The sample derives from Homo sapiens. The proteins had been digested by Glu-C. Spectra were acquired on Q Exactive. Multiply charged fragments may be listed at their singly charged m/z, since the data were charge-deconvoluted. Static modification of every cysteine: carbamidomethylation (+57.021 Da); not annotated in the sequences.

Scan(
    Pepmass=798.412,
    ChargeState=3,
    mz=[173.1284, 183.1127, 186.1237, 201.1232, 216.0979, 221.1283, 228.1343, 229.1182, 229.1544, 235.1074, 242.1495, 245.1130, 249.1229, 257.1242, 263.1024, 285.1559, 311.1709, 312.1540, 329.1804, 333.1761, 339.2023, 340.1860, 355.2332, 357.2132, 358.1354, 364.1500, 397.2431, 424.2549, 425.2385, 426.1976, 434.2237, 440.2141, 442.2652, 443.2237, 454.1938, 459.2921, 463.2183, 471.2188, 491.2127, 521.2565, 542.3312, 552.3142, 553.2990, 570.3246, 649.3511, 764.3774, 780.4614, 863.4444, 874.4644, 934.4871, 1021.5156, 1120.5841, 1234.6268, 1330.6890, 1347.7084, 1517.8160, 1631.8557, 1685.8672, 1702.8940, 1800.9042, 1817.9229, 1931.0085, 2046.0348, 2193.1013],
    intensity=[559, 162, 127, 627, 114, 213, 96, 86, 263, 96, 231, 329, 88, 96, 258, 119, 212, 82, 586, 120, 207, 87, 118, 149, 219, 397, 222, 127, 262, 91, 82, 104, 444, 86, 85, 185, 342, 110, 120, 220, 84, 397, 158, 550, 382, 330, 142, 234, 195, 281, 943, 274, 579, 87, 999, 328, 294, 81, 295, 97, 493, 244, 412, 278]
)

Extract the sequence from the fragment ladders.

Precursor: m/z 798.412; charge: 3+; neutral mass: 2392.214 Da.

The y ladder begins at 19.018 (water plus a proton) and is read from the C-terminus:
y(n) 333.1761: +314.1583 = possibly K + W
y(n) 434.2237: +101.0476 = T
y(n) 521.2565: +87.0328 = S
y(n) 649.3511: +128.0946 = K
y(n) 764.3774: +115.0263 = D
y(n) 863.4444: +99.0670 = V
y(n) 934.4871: +71.0427 = A
y(n) 1021.5156: +87.0285 = S
y(n) 1120.5841: +99.0685 = V
y(n) 1234.6268: +114.0427 = N
y(n) 1347.7084: +113.0816 = L/I
y(n) 1517.8160: +170.1076 = possibly A + V, or G + L/I
y(n) 1631.8557: +114.0397 = N
y(n) 1702.8940: +71.0383 = A
y(n) 1817.9229: +115.0289 = D
y(n) 1931.0085: +113.0856 = L/I
y(n) 2046.0348: +115.0263 = D
y(n) 2193.1013: +147.0665 = F
Intact peptide (MH+) less the final y ion: 200.12 = possibly L/I + S, or T + V

b fragments, read from the N-terminus, starting with one proton (1.007):
b2 201.1232: +200.1159 = possibly L/I + S, or T + V
b4 463.2183: +262.0951 = possibly D + F, or M + M

That gives <200.1159>FDLDAN<170.1076>LNVSAVDKST<314.1583>; these steps do not settle the rest. L = Leu or Ile.

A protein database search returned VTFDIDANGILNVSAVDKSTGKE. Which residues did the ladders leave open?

200.1159: VT, 200.116 by calculation
170.1076: GI, 170.106 by calculation
314.1583: GKE, 314.159 by calculation
Its calculated mass is 2392.212 Da, and the precursor gives 2392.214.

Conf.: very strong, 99%
Annotation: [(333.1761, "y3"), (434.2237, "y4"), (521.2565, "y5"), (649.3511, "y6"), (764.3774, "y7"), (863.4444, "y8"), (934.4871, "y9"), (1021.5156, "y10"), (1120.5841, "y11"), (1234.6268, "y12"), (1347.7084, "y13"), (1517.8160, "y15"), (1631.8557, "y16"), (1702.8940, "y17"), (1817.9229, "y18"), (1931.0085, "y19"), (2046.0348, "y20"), (2193.1013, "y21"), (201.1232, "b2"), (463.2183, "b4"), (1330.6890, "y13-17"), (1685.8672, "y17-17"), (1800.9042, "y18-17"), (183.1127, "b2-18"), (173.1284, "a2"), (186.1237, "internal GK"), (221.1283, "internal TF-28"), (228.1343, "internal LN"), (229.1182, "internal DI"), (235.1074, "internal FD-28"), (249.1229, "internal TF"), (263.1024, "internal FD"), (285.1559, "internal NGI"), (357.2132, "internal VSAV"), (358.1354, "internal DANG"), (364.1500, "internal TFD"), (491.2127, "internal FDID")]